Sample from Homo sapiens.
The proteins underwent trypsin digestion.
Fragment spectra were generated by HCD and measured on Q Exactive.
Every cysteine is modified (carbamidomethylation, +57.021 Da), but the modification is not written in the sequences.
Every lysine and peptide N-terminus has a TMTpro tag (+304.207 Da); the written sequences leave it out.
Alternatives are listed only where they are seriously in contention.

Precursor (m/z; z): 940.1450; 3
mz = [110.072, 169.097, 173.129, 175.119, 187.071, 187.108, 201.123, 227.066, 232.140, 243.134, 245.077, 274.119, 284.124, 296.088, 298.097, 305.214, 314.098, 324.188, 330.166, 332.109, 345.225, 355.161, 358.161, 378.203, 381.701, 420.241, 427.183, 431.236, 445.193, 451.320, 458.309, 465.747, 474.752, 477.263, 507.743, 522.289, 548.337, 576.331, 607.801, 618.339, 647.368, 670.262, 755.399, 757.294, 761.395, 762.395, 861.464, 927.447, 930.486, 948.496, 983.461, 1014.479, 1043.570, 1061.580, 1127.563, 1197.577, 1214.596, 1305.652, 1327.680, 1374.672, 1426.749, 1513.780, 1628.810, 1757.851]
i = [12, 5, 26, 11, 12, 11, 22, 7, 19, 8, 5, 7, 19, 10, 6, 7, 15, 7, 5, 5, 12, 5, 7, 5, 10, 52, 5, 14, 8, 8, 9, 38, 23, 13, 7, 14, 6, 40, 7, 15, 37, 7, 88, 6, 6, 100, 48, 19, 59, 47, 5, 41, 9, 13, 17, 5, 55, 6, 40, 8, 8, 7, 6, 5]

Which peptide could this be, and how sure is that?
DGVADVSIEDSVISLSGDHCIIGR - 0.99

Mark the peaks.
762.395,b5
755.399,y6
930.486,b7-H2O
1214.596,y11
420.241,b1
861.464,b6
948.496,b7
1014.479,y9
576.331,b3
1327.680,y12
647.368,b4
173.129,SI-CO internal
201.123,SI internal
927.447,y8
232.140,y2
1127.563,y10
618.339,y5
314.098,EDS-H2O internal
1061.580,b8
477.263,b2
110.072,imm H
345.225,y3
187.071,AD internal
187.108,VS internal
175.119,y1
458.309,y4
1043.570,b8-H2O
1374.672,b11-H2O
445.193,SIED internal
243.134,IE internal
1426.749,y13
507.743,y9(2+)
1513.780,y14
607.801,y11(2+)
227.066,ED-H2O internal
358.161,IED internal
305.214,cleaved tag
1628.810,y15
548.337,a3
298.097,HC internal
1305.652,b10
378.203,y6(2+)
1197.577,y11-NH3
330.166,SIE internal
332.109,EDS internal
169.097,VS-H2O internal
1757.851,y16
245.077,ED internal

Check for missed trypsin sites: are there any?
It has none.

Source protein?
Superoxide dismutase [Cu-Zn] (SOD1, P00441), residues 93 to 116.

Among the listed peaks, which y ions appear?
y1, y2, y3, y4, y5, y6, y8, y9, y10, y11, y12, y13, y14, y15 and y16.